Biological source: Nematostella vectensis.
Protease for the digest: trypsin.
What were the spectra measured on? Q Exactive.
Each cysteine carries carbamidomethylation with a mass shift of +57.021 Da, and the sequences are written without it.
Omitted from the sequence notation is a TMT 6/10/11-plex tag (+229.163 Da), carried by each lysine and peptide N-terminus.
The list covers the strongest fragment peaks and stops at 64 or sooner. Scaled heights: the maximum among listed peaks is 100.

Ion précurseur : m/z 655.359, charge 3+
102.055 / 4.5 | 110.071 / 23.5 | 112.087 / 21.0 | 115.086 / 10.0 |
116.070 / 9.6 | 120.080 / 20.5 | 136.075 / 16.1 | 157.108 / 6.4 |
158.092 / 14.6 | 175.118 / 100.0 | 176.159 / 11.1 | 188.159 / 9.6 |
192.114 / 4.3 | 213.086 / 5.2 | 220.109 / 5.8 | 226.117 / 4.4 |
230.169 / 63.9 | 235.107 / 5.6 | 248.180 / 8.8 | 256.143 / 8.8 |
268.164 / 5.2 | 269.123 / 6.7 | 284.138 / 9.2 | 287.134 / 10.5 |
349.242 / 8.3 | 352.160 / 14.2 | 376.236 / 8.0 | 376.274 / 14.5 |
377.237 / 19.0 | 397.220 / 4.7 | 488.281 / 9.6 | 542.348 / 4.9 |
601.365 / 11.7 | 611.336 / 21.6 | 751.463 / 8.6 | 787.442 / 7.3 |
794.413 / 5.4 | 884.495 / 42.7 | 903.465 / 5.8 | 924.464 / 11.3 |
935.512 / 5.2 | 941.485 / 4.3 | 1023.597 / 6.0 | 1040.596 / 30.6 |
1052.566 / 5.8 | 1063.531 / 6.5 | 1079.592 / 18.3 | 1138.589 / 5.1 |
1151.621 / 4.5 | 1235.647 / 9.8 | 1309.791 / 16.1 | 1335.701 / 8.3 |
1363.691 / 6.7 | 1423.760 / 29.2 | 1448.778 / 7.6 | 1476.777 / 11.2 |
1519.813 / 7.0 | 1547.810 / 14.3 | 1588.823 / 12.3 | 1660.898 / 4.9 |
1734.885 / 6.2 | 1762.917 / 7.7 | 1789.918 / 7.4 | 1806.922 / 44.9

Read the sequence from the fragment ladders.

Neutral mass 1963.055 Da (precursor m/z 655.359, 3+).

We read the y series from the C-terminus, starting from water plus a proton (19.018):
y1 175.118: +156.100 = R
y ion 488.281: +313.163 = residues not identified by this step
y ion 601.365: +113.084 = L/I
y ion 787.442: +186.077 = W
y ion 884.495: +97.053 = P
y ion 1040.596: +156.101 = R
From the last y ion up to MH+: 923.47 = residues not identified by this step

Here is the b series, read from the N-terminus and starting from a proton (1.007):
b1 377.237: +376.230 = F with the terminal +229.16
b3 611.336: +234.099 = a gap that could be A + Y, or F + S, or H + P
b ion 924.464: +313.128 = residues not identified by this step
b ion 1363.691: +439.227 = residues not identified by this step
b ion 1476.777: +113.086 = L/I
b ion 1547.810: +71.033 = A
b ion 1660.898: +113.088 = L/I
Difference between MH+ less water and the last b ion: 285.15 = a gap that could be E + R, or V + W

Given the precursor mass, the b ion at 1660.898 and the y ion at 175.118 break bonds that are 129.05 apart: E

So far the sequence reads F{234.099}{313.128}RPWLALER, with masses in place of the unread parts. Read L as L or I.

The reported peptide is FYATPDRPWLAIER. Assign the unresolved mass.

234.099: YA, 234.100 by calculation
313.128: TPD, 313.127 by calculation
The peptide's calculated mass is 1963.052 Da.

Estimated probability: 99%
What each peak is: 102.055 is imm E, 112.087 is imm R-17, 120.080 is imm F, 136.075 is imm Y, 157.108 is y1-18, 158.092 is y1-17, 175.118 is y1, 213.086 is int(PD), 230.169 is whole tag, 235.107 is int(YA), 256.143 is int(PW-28), 284.138 is int(PW), 287.134 is y2-17, 349.242 is a1, 377.237 is b1, 397.220 is int(PWL), 488.281 is y4, 601.365 is y5, 611.336 is b3, 787.442 is y6, 794.413 is y13^2, 884.495 is y7, 924.464 is b6, 1040.596 is y8, 1063.531 is b7-17, 1138.589 is y9-17, 1235.647 is y10-17, 1335.701 is y11-18, 1363.691 is b9, 1448.778 is a10, 1476.777 is b10, 1519.813 is a11, 1547.810 is b11, 1660.898 is b12